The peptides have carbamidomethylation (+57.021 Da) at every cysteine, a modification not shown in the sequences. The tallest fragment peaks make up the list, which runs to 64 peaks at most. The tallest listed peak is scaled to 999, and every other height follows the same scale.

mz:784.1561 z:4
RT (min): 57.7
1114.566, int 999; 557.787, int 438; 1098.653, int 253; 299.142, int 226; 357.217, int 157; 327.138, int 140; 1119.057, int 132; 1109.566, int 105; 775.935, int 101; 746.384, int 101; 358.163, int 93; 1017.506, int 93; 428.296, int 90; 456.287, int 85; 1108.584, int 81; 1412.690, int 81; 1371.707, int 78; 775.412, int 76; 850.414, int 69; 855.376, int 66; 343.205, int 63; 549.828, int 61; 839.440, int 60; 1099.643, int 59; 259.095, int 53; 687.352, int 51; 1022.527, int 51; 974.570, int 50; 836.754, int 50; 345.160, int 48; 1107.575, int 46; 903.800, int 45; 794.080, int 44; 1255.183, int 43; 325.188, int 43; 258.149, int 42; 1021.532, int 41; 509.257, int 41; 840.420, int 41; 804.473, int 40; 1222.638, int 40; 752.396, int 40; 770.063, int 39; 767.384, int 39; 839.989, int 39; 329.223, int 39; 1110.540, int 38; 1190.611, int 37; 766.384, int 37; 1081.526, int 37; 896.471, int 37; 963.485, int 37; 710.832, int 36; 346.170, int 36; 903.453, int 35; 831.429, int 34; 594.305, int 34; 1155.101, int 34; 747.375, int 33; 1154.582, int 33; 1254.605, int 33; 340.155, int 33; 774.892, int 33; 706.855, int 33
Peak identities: y7 at 687.35, y8 at 850.41, y9 at 963.49, y11++ at 594.31, y13 at 1412.69, y13++ at 706.86, y15++ at 839.44, y19++ at 1119.06, y19+++ at 746.38, y20++ at 1154.58, y20+++ at 770.06, y22++ at 1254.61, y22+++ at 836.75, y24+++ at 903.45, b2 at 327.14, b17++ at 1017.51, y19-NH3++ at 1110.54, a2 at 299.14
Top candidate: YYVTVEAAPYWLHKPQSHLYGPGETAR (very likely, 90%)
Mods: none; Calculated mass: 3132.5458 Da; Explained intensity: 24%; Precursor neutral mass: 3132.595 Da; Peptide ends: one end was not made by the enzyme; Stretches of unproven order: T4-V5, E6-A7, P9-L12, H13-K14, P15-Q16, G21-R27

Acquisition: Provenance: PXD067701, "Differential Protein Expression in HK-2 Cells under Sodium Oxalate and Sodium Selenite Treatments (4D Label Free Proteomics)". Biological source: Homo sapiens. Sample details: strain: HK-2; material: cells. The enzyme used for digestion was trypsin. Fragment spectra were generated by HCD and measured on Q Exactive.